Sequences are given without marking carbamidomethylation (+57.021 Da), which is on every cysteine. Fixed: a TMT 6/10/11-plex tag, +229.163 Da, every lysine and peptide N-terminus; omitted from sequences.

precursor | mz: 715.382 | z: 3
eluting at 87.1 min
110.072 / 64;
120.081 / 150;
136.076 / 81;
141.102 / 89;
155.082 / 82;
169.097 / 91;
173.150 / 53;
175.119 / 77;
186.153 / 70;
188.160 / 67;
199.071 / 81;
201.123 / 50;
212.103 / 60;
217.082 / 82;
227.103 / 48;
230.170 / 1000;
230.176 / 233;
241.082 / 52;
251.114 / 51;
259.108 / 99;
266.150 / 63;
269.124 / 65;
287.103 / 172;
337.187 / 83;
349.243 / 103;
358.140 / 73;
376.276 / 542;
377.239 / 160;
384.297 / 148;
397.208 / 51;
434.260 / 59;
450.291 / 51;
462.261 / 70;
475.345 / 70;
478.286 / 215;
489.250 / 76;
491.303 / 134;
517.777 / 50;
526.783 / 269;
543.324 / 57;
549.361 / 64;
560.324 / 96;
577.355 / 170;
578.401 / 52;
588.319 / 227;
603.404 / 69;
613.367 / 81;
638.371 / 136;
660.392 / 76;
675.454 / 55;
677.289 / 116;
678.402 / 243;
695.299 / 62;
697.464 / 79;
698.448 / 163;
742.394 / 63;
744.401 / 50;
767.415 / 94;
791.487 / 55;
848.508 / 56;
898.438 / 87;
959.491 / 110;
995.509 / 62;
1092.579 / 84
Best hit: FTVTIGEDEREFDK, very strong
PTMs: only the fixed ones
Bonds covered: 12 of 13
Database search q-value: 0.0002
Source protein: Zinc finger CCCH domain-containing protein 18 (ZC3H18, Q86VM9)
Protein positions: 330-343
Observed mass: 2143.124 Da
Stretches of unproven order: E7-D8
Ion assignments: 230.17 is cleaved tag | 376.28 is y1 | 526.78 is y6(2+) | 678.40 is b4 | 478.29 is b2 | 577.36 is b3 | 377.24 is b1 | 120.08 is imm F | 638.37 is y3 | 491.30 is y2 | 349.24 is a1 | 767.42 is y4 | 1092.58 is b8 | 660.39 is b4-H2O | 462.26 is y5(2+) | 549.36 is a3 | 848.51 is b6 | 791.49 is b5 | 450.29 is a2 | 517.78 is y6-H2O(2+)
Another precursor seems to contribute: DSGVPGLEADTTGIQVK (3+, m/z 715.73): 475.35 is y2 | 489.25 is b3 | 588.32 is b4 | 603.40 is y3 | 742.39 is b6

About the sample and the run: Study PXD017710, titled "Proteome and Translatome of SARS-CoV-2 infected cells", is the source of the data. In terms of species, the sample is from Homo sapiens. The enzyme used for digestion was trypsin. How were the spectra acquired? On Q Exactive HF, using HCD.